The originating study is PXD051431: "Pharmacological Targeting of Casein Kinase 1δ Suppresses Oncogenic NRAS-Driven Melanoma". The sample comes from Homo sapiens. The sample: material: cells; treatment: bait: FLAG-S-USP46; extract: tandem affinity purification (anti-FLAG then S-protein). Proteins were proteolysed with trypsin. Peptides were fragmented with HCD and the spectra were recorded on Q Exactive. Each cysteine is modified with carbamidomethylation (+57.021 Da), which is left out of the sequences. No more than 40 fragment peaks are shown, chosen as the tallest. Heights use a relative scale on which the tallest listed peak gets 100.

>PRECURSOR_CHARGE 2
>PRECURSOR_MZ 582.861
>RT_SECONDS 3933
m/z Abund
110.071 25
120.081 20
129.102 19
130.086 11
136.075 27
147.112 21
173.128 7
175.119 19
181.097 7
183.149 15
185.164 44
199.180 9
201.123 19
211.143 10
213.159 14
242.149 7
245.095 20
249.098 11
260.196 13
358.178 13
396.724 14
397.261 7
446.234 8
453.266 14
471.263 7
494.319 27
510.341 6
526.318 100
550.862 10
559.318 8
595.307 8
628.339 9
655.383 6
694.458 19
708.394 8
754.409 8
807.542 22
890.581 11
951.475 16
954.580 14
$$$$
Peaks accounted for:
m/z 526.318: y9++
m/z 494.319: y9-CH4SO++
m/z 110.071: Imm-H
m/z 807.542: y7
m/z 147.112: y1
m/z 245.095: internal PM[Oxidation]
m/z 694.458: y6
m/z 129.102: y1-H2O
m/z 183.149: a2
m/z 453.266: b8++
m/z 954.580: y8
m/z 358.178: b3
m/z 260.196: y2
m/z 890.581: y8-CH4SO
m/z 130.086: y1-NH3
m/z 550.862: parent-CH4SO++
m/z 211.143: b2
m/z 471.263: b4
m/z 655.383: b6
m/z 510.341: y4
Likeliest peptide: LPM[Oxidation]ILALHLK
Assignment confidence: 99%
Mods: oxidation on M3
Backbone bonds with an ion: 7 of 9
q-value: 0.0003
Order not fixed by the main ion series: L5-A6, L7-H8